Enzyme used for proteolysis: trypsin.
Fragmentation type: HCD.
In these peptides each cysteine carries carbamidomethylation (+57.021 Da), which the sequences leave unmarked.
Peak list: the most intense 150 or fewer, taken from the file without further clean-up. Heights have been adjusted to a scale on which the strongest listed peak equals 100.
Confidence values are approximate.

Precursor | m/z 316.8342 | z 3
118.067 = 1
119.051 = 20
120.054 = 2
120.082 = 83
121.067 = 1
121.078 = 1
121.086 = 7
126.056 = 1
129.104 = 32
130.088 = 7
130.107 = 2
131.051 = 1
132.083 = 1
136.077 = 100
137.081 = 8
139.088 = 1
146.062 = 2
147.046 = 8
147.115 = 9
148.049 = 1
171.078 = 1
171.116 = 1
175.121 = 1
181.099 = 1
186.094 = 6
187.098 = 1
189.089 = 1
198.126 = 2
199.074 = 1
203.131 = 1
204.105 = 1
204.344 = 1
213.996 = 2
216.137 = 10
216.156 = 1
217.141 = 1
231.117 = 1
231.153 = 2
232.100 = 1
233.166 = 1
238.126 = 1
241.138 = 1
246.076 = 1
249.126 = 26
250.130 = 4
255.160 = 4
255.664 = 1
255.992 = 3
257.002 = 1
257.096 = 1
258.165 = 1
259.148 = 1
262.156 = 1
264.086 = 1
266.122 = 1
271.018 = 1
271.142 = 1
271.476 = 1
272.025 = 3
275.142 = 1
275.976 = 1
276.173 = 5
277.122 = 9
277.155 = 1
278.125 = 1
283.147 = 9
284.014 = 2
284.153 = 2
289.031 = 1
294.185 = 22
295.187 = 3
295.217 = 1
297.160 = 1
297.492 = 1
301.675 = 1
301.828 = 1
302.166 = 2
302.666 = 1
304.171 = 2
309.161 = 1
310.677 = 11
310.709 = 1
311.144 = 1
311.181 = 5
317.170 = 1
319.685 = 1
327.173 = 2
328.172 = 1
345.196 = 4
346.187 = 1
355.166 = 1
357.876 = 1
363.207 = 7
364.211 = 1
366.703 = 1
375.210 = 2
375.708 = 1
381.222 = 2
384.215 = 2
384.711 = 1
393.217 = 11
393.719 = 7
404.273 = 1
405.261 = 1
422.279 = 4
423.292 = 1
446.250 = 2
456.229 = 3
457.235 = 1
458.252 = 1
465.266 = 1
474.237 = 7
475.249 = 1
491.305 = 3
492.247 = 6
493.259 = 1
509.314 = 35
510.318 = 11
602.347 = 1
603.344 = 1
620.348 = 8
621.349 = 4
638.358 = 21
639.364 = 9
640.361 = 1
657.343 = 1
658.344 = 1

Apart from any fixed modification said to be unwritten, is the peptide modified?
The answer is no.

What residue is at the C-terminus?
Lysine (K).

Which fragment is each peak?
imm. Y = 136.08; imm. F = 120.08; y4 = 509.31; y1-H2O = 129.10; int(FE-CO) = 249.13; y2 = 294.19; y5 = 638.36; y5-H2O^2 = 310.68; y4 M+1 = 510.32; y6^2 = 393.22; int(SK) = 216.14; y1 = 147.12; y5 M+1 = 639.36; a2 = 283.15; int(FE) = 277.12; imm. Y M+1 = 137.08; y5-H2O = 620.35; y1-NH3 = 130.09; int(SKF) = 363.21; imm. F M+1 = 121.09; y6^2 M+1 = 393.72; int(FESK) = 492.25; y2-H2O = 276.17; y5-H2O^2 M+1 = 311.18; y5-H2O M+1 = 621.35; int(SKF-H2O) = 345.20; int(FE-CO) M+1 = 250.13; y4^2 = 255.16; y3 = 422.28; y2 M+1 = 295.19; y4-H2O = 491.31; int(SK-H2O) = 198.13; y6-H2O^2 = 384.22; y1-H2O M+1 = 130.11; a2 M+1 = 284.15; b2 = 311.14; int(SK) M+1 = 217.14; int(FE) M+1 = 278.13; y5^2 = 319.69; y4^2 M+1 = 255.66; y2-NH3 = 277.16; y3-H2O = 404.27; y5 M+2 = 640.36; int(SKF) M+1 = 364.21; y3-NH3^2 = 203.13

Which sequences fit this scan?
- YFESKFK, firm

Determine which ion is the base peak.
m/z 136.077 represents imm. Y, namely the immonium ion of tyrosine.

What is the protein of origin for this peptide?
CD48 antigen (CD48, P09326), residues 76 to 82.

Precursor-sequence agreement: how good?
Calculation gives m/z 316.8324, hence an error of +5.8 ppm.

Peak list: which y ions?
y1, y2, y3, y4, y5 and y6.